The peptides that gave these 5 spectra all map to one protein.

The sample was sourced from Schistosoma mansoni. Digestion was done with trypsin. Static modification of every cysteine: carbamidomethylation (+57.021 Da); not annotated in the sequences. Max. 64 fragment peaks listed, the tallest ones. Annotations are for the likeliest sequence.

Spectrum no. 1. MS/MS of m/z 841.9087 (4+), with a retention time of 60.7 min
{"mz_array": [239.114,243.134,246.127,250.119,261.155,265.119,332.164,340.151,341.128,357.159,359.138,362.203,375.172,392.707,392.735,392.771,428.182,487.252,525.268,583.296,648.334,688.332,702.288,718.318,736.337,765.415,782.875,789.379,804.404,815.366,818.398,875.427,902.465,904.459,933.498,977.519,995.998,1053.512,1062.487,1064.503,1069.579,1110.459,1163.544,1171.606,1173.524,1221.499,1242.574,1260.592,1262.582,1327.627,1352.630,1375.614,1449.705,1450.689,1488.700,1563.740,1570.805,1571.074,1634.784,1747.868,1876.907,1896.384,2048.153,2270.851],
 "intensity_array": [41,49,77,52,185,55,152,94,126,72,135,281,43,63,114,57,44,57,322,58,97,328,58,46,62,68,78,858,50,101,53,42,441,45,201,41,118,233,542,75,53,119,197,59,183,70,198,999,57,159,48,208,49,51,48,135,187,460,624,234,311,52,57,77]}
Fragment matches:
| m/z | ion |
|---|---|
| 261.155 | y2 +NK |
| 362.203 | y3 +T |
| 525.268 | y4 +Y |
| 688.332 | y5 +Y |
| 789.379 | y6 +T |
| 902.465 | y7 +I |
| 1062.487 | y8 +C |
| 1163.544 | y9 +T |
| 1260.592 | y10 +P |
| 1375.614 | y11 +D |
| 1488.700 | y12 +L |
| 648.334 | b5 |
| 933.498 | b8 +TAI |
| 1171.606 | b10 +TH |
| 1449.705 | b12 +YD |
| 1563.740 | b13 +N |
| 1634.784 | b14 +A |
| 1747.868 | b15 +I |
| 583.296 | b15+++ |
| 1876.907 | b16 +E |
| 1242.574 | y10-H2O |
| 736.337 | y12-NH3++ |
| 239.114 | internal TH |
| 243.134 | internal IE |
| 265.119 | internal TY |
| 341.128 | internal PTC-H2O |
| 357.159 | internal TCI-H2O |
| 359.138 | internal PTC |
| 375.172 | internal TCI |
| 428.182 | internal TYY |
Candidate sequences:
1. KKDFETAITHYDNAIELDPTCITYYTNK (near certain, 99%)

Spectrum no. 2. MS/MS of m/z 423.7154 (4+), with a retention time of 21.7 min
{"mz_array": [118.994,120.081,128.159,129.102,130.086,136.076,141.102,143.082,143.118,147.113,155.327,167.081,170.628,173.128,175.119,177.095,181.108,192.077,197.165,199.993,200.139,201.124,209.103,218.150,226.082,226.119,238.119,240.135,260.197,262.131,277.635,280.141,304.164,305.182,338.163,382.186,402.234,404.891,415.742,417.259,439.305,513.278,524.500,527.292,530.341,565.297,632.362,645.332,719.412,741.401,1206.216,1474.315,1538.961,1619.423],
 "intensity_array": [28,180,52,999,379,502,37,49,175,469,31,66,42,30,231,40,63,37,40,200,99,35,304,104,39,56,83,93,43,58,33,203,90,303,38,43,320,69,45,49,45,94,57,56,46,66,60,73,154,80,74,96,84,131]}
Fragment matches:
| m/z | ion |
|---|---|
| 147.113 | y1 +K |
| 218.150 | y2 +A |
| 305.182 | y3 +S |
| 402.234 | y4 +P |
| 565.297 | y5 +Y |
| 143.082 | b2 +AA |
| 280.141 | b3 +H |
| 129.102 | y1-H2O |
| 130.086 | y1-NH3 |
| 200.139 | y2-H2O |
| 201.124 | y2-NH3 |
| 262.131 | b3-H2O |
| 120.081 | imm(F) |
| 136.076 | imm(Y) |
Candidate sequences:
1. AAHAFEKKEDYPSAK (near certain, 99%)

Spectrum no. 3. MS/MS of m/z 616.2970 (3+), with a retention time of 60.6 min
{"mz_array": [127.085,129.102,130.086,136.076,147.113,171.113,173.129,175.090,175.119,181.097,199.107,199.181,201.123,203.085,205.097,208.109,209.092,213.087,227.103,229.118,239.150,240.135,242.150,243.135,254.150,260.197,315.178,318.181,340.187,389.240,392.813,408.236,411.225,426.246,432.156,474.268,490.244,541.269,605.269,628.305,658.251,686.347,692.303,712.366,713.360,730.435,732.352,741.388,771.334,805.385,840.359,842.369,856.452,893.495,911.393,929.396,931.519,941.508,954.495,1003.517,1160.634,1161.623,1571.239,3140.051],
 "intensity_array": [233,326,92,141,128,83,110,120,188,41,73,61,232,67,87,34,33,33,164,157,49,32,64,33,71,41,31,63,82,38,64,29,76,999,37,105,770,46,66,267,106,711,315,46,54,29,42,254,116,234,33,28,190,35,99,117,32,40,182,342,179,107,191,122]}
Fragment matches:
| m/z | ion |
|---|---|
| 175.119 | y1 +R |
| 490.244 | y4 +PAM[+15.9949] |
| 605.269 | y5 +D |
| 692.303 | y6 +S |
| 805.385 | y7 +L |
| 203.085 | b2 +AM |
| 432.156 | b4 +ND |
| 658.251 | b6 +PE |
| 771.334 | b7 +I |
| 842.369 | b8 +A |
| 929.396 | b9 +S |
| 426.246 | y4-CH4SO |
| 541.269 | y5-CH4SO |
| 628.305 | y6-CH4SO |
| 741.388 | y7-CH4SO |
| 941.508 | y9-CH4SO |
| 911.393 | b9-H2O |
| 175.090 | a2 |
| 340.187 | internal PEI |
| 411.225 | internal PEIA |
Candidate sequences:
1. AMNDPEIASILSDPAM[+15.9949]R (near certain, 99%)

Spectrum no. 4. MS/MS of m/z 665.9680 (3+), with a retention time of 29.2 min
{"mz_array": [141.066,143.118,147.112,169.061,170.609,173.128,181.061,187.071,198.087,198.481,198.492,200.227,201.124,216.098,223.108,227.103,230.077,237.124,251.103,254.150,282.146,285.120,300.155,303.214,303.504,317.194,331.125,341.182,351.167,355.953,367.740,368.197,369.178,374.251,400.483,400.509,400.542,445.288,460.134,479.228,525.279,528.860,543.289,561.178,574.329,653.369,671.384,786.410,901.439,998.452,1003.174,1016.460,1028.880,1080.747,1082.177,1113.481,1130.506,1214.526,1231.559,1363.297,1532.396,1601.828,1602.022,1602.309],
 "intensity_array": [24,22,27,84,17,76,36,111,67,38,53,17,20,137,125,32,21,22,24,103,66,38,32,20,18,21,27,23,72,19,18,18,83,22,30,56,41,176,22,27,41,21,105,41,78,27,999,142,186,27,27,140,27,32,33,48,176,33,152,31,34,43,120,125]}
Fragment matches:
| m/z | ion |
|---|---|
| 147.112 | y1 +K |
| 303.214 | y2 +R |
| 374.251 | y3 +A |
| 445.288 | y4 +A |
| 574.329 | y5 +E |
| 671.384 | y6 +P |
| 786.410 | y7 +D |
| 901.439 | y8 +D |
| 1016.460 | y9 +D |
| 1130.506 | y10 +N |
| 1231.559 | y11 +T |
| 187.071 | b2 +EG |
| 300.155 | b3 +L |
| 653.369 | y6-H2O |
| 998.452 | y9-H2O |
| 1113.481 | y10-NH3 |
| 1214.526 | y11-NH3 |
| 169.061 | b2-H2O |
| 282.146 | b3-H2O |
| 369.178 | b4-H2O |
| 173.128 | internal LS-CO |
| 198.087 | internal SQ-H2O |
| 201.124 | internal LS |
| 216.098 | internal SQ |
| 223.108 | internal SY-CO |
| 227.103 | internal PE |
| 230.077 | internal ND |
| 251.103 | internal SY |
| 331.125 | internal TND |
| 460.134 | internal NDDD |
| 525.279 | internal PEAAR |
Candidate sequences:
1. EGLSQSYTNDDDPEAARK (near certain, 99%)

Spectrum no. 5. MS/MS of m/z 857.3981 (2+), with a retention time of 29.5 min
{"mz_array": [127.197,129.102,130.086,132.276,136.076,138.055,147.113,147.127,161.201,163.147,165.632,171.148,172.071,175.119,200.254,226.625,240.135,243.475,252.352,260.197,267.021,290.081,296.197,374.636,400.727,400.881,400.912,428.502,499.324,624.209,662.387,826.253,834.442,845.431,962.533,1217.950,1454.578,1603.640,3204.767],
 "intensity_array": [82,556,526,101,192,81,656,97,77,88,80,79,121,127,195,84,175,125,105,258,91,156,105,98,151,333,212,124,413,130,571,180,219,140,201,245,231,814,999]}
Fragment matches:
| m/z | ion |
|---|---|
| 147.113 | y1 +K |
| 260.197 | y2 +I |
| 499.324 | y5 +PAA |
| 662.387 | y6 +Y |
| 834.442 | y8 +GD |
| 962.533 | y9 +K |
| 172.071 | b2 +GN |
| 624.209 | b5 +ECY |
| 129.102 | y1-H2O |
| 130.086 | y1-NH3 |
| 240.135 | internal PAA |
| 136.076 | imm(Y) |
Candidate sequences:
1. GNECYQKGDYPAAIK (near certain, 99%)

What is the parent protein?
Stress-induced-phosphoprotein 1 (G4VPU9).

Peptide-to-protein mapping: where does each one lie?
KKDFETAITHYDNAIELDPTCITYYTNK (19-46), AAHAFEKKEDYPSAK (87-101), GNECYQKGDYPAAIK (148-162), EGLSQSYTNDDDPEAARK (247-264), AMNDPEIASILSDPAMR (266-282).

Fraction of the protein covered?
They cover 29% of the protein, 93 of its 319 residues.